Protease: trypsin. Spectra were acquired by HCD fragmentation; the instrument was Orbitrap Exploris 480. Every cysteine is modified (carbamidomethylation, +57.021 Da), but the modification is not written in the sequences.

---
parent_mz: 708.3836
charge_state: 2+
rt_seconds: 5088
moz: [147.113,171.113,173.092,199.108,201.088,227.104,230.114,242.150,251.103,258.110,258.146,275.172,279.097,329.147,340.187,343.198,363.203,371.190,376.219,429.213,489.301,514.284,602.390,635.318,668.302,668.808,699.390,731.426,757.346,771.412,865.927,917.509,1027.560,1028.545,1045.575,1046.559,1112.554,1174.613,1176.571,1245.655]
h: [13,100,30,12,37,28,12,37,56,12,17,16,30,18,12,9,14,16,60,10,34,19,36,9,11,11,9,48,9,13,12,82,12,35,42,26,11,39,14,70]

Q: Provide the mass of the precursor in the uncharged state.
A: A neutral mass of 1414.753 Da follows from (m/z − 1.00728) × 2.

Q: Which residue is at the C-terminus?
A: Lysine, written K.

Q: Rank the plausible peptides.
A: AVAEQWELLTQK
Estimated confidence: 0.99
Competing matches: nothing close

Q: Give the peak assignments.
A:
147.11  y1
171.11  b2
173.09  int(AE-CO)
201.09  int(AE)
230.11  int(TQ)
242.15  b3
258.11  int(EQ)
258.15  y2-NH3
275.17  y2
329.15  int(AEQ)
343.20  a4
371.19  b4
376.22  y3
429.21  int(WEL)
489.30  y4
514.28  y8-H2O 2+
602.39  y5
668.30  b6-NH3
731.43  y6
917.51  y7
1027.56  y8-H2O
1028.55  y8-NH3
1045.58  y8
1174.61  y9
1245.66  y10

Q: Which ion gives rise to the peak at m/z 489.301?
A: The signal at m/z 489.301 is annotated y4: the last 4 residues (LTQK), charge 1+.

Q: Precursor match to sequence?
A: The calculated m/z comes out at 708.3801, for an error of +5.0 ppm.

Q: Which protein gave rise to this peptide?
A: SH3 domain-containing protein (RvY_12154-1, A0A1D1VKI9, Ramazzottius varieornatus), residues 1588 to 1599; number of other genes with the same peptide: 1.